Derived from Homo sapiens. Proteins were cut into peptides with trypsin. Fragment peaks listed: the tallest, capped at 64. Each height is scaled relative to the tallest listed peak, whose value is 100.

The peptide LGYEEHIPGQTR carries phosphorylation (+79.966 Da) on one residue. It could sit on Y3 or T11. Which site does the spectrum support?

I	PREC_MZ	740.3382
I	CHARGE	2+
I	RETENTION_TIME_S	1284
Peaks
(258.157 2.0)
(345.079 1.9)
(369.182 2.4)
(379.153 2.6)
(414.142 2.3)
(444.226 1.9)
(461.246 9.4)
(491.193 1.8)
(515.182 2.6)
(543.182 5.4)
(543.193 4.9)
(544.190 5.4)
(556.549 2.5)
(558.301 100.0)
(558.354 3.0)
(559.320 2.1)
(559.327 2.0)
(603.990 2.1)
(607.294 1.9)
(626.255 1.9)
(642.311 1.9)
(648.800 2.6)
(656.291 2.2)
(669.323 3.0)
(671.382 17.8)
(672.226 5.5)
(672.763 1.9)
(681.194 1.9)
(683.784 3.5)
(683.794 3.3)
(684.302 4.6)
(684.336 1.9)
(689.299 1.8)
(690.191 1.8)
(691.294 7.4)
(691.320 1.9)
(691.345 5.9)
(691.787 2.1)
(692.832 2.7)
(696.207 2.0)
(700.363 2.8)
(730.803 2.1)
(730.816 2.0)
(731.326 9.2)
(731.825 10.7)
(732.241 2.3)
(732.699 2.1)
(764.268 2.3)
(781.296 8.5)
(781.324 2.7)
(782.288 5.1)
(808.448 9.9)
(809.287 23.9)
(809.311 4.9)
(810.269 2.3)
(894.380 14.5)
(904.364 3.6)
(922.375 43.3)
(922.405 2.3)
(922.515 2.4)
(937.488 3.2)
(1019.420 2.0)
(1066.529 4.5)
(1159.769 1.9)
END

The modification is placed on Y3, which gives LGY[Phospho]EEHIPGQTR. When tested against y5 at 558.301, b6 at 809.287 and b7 at 922.375, the placement at Y3 holds and the placement at T11 does not.

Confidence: very high
Fragment matches: y2-H2O = 258.157, b3 = 414.142, y4-NH3 = 444.226, y4 = 461.246, b4 = 543.182, y5 = 558.301, y6 = 671.382, b5 = 672.226, y11^2 = 683.794, y11^2+i = 684.302, precursor-H3PO4^2 = 691.345, precursor-H2O^2 = 731.326, precursor-NH3^2 = 731.825, a6 = 781.296, y7 = 808.448, b6 = 809.287, a7 = 894.380, b7-H2O = 904.364, b7 = 922.375, y8 = 937.488, b8 = 1019.420, y9 = 1066.529